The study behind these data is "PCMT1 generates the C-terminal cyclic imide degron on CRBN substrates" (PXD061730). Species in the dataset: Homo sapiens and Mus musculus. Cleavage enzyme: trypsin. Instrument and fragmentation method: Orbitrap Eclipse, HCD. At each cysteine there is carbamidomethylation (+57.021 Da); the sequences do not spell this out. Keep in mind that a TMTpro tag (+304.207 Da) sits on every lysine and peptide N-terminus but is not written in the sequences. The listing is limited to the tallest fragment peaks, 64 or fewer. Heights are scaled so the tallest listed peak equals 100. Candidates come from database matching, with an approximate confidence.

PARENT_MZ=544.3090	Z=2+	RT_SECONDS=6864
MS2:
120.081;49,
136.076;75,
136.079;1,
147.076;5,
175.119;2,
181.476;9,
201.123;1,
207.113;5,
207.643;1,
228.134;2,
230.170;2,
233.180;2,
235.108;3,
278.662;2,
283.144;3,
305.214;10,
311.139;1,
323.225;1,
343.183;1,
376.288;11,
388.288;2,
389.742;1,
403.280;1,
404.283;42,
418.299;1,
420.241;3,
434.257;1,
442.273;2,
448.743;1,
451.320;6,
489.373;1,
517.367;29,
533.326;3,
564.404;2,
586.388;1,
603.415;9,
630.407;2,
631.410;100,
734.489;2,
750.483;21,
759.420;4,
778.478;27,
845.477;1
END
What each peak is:
- y2, 147.076
- b1, 404.283
- b2, 517.367
- b3, 631.410
- b4, 778.478
- a1, 376.288
- a2, 489.373
- a3, 603.415
- a4, 750.483
- int. YA-28, 207.113
- int. IN, 228.134
- int. YA, 235.108
- int. FY-28, 283.144
- int. FY, 311.139
- immonium F, 120.081
- immonium Y, 136.076
- cleaved tag, 305.214
Best hit: VINFYAG (very likely)
Mods: only the fixed ones; Elemental formula: C46[13C]7H79N9[15N]2O13; Precursor error: +0.0 ppm; Explained intensity: 87%; Bond coverage: 5 of 6; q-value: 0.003; Order not shown by the fragments: A6-G7